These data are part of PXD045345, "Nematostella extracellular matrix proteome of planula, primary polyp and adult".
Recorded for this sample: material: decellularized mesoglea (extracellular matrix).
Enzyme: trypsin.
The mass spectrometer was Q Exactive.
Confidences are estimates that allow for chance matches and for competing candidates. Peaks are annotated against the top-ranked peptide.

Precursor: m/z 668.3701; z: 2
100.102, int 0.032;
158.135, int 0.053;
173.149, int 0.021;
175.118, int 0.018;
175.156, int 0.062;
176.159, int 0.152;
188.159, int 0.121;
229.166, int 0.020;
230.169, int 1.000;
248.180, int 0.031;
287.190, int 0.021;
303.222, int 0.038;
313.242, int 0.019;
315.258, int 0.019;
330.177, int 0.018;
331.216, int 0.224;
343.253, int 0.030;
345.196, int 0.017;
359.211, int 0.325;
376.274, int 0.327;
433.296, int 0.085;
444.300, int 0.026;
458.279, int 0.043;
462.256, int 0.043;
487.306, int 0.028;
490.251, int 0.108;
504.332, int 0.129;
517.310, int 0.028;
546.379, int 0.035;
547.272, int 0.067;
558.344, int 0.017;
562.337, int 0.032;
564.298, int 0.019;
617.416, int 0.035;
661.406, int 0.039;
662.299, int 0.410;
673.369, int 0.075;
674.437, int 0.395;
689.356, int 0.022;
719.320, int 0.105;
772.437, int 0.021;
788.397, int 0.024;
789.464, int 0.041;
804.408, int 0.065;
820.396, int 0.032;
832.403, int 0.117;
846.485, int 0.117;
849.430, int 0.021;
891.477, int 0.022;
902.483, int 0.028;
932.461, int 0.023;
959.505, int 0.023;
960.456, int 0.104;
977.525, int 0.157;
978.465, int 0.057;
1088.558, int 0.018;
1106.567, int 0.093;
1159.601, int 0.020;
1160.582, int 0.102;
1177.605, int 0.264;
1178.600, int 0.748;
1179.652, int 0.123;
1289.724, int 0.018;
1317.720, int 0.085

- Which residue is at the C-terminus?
  K, lysine.

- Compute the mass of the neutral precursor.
  Using (m/z − 1.00728) × 2, the mass is 1334.726 Da.

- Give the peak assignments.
  y1 +K(tmt)	376.274
y2 +Q	504.332
y3 +L	617.416
y4 +G	674.437
y5 +D	789.464
y6 +G	846.485
y7 +M	977.525
b1 +(tmt)-E	359.211
b2 +M	490.251
b3 +G	547.272
b4 +D	662.299
b5 +G	719.320
b6 +L	832.403
b7 +Q	960.456
y2-NH3	487.306
y5-NH3	772.437
a1	331.216
a2	462.256
a6	804.408
a7	932.461
intact tag	230.169

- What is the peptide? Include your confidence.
  (tmt)-EMGDGLQK(tmt), probability 0.99

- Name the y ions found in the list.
  y1, y2, y3, y4, y5, y6 and y7.